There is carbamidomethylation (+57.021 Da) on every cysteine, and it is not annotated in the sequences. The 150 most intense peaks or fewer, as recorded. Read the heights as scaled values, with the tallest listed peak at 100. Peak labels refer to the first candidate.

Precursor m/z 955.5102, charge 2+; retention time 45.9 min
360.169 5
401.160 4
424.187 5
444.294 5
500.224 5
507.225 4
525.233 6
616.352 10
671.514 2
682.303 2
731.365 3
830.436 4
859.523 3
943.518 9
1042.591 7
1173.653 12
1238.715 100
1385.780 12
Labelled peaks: 424.187 b3, 444.294 y4, 507.225 b4-H2O, 525.233 b4, 616.352 y6, 731.365 y7, 830.436 y8, 943.518 y9, 1042.591 y10, 1238.715 y12, 1385.780 y13
Leading candidate: FFETFPVVLVDGDGIVR, probability 99%
Bond coverage: 9 of 16
Protein match: Photosystem II CP47 reaction center protein (psbB, P56777)
Position in protein: 362-378
Organism: Arabidopsis thaliana
Neutral mass: 1909.006 Da
Residues whose order the peaks leave open: F1-E3, P6-V7, G12-D13, G14-R17

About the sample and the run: organism=Arabidopsis thaliana. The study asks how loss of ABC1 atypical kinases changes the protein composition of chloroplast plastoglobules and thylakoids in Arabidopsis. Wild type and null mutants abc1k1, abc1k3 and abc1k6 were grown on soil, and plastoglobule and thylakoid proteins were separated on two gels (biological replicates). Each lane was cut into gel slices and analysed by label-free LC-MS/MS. Protease used: trypsin. MS instrument: Q Exactive.